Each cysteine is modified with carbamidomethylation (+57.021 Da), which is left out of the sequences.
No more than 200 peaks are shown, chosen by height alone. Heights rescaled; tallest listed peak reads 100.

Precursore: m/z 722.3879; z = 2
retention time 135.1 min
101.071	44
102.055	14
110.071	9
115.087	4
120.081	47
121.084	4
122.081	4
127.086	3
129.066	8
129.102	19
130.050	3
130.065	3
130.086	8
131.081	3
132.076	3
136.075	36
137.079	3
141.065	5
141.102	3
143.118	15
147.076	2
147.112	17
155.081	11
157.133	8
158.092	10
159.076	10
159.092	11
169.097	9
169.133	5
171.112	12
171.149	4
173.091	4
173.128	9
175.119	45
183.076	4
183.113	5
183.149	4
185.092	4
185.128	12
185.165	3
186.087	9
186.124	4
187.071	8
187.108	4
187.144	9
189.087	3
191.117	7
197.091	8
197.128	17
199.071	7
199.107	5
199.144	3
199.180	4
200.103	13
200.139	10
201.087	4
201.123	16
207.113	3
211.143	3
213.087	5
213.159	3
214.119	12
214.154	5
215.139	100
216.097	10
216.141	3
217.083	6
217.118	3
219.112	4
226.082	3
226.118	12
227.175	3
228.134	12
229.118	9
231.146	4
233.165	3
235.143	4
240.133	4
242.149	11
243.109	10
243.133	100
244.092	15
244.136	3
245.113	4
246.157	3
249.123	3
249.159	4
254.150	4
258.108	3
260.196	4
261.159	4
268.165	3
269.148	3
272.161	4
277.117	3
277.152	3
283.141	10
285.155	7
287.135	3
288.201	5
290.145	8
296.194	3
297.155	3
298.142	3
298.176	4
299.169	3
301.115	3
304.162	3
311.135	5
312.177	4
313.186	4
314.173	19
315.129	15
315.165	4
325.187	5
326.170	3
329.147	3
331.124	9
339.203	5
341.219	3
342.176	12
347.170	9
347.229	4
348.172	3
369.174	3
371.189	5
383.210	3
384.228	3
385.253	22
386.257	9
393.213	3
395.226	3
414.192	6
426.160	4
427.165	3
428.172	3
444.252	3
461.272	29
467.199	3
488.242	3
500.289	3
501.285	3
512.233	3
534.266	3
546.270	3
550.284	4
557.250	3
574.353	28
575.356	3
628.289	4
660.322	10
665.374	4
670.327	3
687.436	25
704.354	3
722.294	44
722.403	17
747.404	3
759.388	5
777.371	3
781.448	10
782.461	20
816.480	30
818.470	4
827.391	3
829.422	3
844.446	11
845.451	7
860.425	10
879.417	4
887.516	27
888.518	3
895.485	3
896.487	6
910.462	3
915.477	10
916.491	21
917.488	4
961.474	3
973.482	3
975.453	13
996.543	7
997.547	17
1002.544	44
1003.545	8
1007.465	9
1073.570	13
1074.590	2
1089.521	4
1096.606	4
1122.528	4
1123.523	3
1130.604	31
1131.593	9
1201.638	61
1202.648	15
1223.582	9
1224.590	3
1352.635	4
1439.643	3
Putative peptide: unknown
Precursor neutral mass: 1442.761 Da

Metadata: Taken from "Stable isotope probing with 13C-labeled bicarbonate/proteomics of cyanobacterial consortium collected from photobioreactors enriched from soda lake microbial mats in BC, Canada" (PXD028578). Sample from Phormidium sp. OSCR. The sample: material: cell pellet; treatment: 13C-bicarbonate (2% 13C); setting: stirred photobioreactor, 16:8 h light:dark. The digest was prepared with trypsin. MS2 spectra: HCD, acquired on Q Exactive.